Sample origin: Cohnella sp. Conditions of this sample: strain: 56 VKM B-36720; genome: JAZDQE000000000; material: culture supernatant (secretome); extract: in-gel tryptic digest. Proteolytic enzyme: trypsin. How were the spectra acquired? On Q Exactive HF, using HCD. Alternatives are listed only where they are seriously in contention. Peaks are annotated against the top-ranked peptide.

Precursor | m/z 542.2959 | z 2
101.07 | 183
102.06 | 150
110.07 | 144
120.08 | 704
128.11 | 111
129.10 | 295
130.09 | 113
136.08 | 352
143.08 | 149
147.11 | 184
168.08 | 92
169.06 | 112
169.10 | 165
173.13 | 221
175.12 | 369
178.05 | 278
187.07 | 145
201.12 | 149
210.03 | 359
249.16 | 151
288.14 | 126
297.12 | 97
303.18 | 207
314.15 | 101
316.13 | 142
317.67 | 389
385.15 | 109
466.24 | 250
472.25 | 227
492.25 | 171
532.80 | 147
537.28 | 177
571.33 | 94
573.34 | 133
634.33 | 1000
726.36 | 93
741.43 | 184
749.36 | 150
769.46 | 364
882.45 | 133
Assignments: [(175.12, "y1"), (472.25, "y4"), (571.33, "y5"), (741.43, "y7"), (143.08, "b2"), (102.06, "Imm-E")]
Proposed sequence: AAAEGLVPEAR
Probability: 0.90
PTMs: none
Theoretical neutral mass: 1082.5720 Da
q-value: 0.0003
Residues the ladder does not order: A3-E4, G5-L6, P8-A10